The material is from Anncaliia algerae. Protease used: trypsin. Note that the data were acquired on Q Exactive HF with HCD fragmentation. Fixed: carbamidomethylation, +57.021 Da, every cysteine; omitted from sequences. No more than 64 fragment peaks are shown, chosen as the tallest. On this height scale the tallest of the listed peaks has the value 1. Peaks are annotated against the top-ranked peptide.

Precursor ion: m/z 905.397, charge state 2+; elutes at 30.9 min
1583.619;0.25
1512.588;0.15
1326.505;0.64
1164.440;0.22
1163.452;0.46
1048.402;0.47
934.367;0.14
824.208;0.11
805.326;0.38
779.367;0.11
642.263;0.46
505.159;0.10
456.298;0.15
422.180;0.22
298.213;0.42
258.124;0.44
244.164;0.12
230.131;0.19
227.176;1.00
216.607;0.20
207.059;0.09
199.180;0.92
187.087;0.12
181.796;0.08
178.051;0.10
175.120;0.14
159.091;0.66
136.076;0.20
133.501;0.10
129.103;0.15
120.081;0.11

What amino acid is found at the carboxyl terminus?
R = arginine.

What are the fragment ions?
136.076: imm(Y), 159.091: imm(W), 175.120: y1, 199.180: a2, 227.176: b2, 230.131: internal AW-CO, 258.124: internal AW, 298.213: b3, 422.180: y3, 642.263: y5, 805.326: y6, 934.367: y7, 1048.402: y8, 1163.452: y9, 1326.505: y10, 1512.588: y11, 1583.619: y12

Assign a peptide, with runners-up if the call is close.
IIAWYDNEYGYSCR
Confidence: 0.99